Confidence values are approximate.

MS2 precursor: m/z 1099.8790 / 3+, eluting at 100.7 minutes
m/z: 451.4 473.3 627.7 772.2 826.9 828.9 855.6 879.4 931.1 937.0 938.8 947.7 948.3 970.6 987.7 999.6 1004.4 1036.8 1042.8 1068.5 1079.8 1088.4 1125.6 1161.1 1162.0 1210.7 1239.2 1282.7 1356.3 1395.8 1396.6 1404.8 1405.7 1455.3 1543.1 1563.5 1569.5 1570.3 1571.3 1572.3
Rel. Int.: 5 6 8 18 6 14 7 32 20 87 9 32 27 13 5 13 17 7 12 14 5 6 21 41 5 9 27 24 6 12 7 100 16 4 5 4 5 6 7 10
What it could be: {"[Acetyl]-MESTPFSGVANQIHTLC[Carbamidomethyl]ERPTYGEVK[TMTpro]": 0.90}
Mods: acetylation on the N-terminus, carbamidomethylation on C17 and a TMTpro tag on K26; Molecular formula: C137[13C]7H226N36[15N]2O46S2; Monoisotopic mass: 3296.6130 Da; Mass error: +0.6 ppm; Bonds covered: 12 of 25; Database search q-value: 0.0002; Neutral mass: 3296.615 Da; Residues whose order the peaks leave open: M1-E2, P5-G8, V9-A10, H14-T15, C17-E18, R19-V25
Ion assignments: {"937.0": "y22+++", "879.4": "b8", "947.7": "y13++", "1125.6": "y16++", "772.2": "y10++", "1004.4": "y14++", "828.9": "y11++", "1068.5": "y15++", "999.6": "y24+++", "970.6": "y23+++", "938.8": "y13-H2O++", "627.7": "y8++", "473.3": "b4-H2O", "451.4": "y1", "1079.8": "y7-H2O"}

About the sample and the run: Sample species: Homo sapiens. The study maps protein targets of stereochemically defined, alkyne-tagged tryptoline acrylamide electrophiles (stereoprobes) in human cancer cells. It combines protein-directed and cysteine-directed activity-based protein profiling of compound-treated cells. Each run appears to combine several compound treatments in one multiplexed sample. Experimental condition: strain: Ramos; material: cells. The proteins had been digested by trypsin. Spectra were acquired by CID fragmentation. MS2 resolution: low (0.5 m/z tolerance).